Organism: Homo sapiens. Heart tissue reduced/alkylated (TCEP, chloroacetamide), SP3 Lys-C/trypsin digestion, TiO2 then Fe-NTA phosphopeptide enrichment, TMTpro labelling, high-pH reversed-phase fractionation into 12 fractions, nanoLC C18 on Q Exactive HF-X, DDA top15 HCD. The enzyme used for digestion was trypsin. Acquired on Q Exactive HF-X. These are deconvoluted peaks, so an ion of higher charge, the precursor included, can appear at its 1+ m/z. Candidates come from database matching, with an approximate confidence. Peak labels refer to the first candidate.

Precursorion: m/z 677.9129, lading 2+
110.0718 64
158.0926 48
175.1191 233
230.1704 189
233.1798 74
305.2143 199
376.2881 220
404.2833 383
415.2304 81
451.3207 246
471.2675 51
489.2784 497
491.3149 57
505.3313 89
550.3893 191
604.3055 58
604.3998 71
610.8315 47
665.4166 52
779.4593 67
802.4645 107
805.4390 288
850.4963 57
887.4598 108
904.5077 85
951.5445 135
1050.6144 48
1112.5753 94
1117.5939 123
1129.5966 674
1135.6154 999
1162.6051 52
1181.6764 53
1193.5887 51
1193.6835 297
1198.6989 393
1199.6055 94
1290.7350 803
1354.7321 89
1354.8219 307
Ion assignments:
mz,ion
451.32,y1 +K[TMTpro]
550.39,y2 +V
665.42,y3 +D
779.46,y4 +N
850.50,y5 +A
951.54,y6 +T
404.28,b1 +[TMTpro]-V
505.33,b2 +T
805.44,b5 +AND
904.51,b6 +V
376.29,a1
1354.82,precursor
305.21,intact tag
Possible peptides:
1. [TMTpro]-VTANDVK[TMTpro], high, 99%
Bonds covered: 6 of 6; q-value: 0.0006; Species: Homo sapiens; Precursor neutral mass: 1353.811 Da; Order not shown by the fragments: none